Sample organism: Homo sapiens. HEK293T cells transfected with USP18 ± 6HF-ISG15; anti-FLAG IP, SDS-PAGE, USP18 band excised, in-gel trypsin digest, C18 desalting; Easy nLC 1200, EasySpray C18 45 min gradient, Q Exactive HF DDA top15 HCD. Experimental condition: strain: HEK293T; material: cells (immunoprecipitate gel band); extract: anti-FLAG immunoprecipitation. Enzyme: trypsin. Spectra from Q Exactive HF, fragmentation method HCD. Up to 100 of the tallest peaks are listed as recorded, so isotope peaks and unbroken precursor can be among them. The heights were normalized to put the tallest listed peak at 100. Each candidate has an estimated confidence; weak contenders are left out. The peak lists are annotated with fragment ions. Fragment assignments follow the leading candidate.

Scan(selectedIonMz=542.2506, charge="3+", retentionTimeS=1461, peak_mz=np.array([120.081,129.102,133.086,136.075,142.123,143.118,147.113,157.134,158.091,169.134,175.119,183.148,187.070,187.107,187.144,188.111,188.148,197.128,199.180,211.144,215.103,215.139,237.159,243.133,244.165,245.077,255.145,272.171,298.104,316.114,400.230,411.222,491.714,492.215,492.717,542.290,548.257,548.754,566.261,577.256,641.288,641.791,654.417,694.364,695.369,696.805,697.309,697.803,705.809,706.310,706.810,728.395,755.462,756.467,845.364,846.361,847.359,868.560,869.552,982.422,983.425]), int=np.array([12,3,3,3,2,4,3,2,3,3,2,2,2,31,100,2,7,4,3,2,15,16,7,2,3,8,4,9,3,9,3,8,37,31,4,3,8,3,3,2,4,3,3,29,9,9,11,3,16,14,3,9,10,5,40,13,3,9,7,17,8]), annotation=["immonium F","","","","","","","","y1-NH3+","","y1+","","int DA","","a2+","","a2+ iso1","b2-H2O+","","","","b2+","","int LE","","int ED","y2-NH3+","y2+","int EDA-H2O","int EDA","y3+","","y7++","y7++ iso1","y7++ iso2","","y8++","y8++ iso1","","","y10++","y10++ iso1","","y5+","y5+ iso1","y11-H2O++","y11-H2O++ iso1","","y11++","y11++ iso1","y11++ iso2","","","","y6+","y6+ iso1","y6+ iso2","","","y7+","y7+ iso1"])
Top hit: TLEDALHC[+47.9847]FFQPR
Estimated confidence: strong
Precursor mass error: -3.2 ppm
Bonds covered: 9 of 12
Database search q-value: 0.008
Source protein: Ubl carboxyl-terminal hydrolase 18 (USP18, Q9UMW8)
Species: Homo sapiens
Neutral mass: 1623.730 Da
Residues whose order the peaks leave open: T1-L2, D4-A5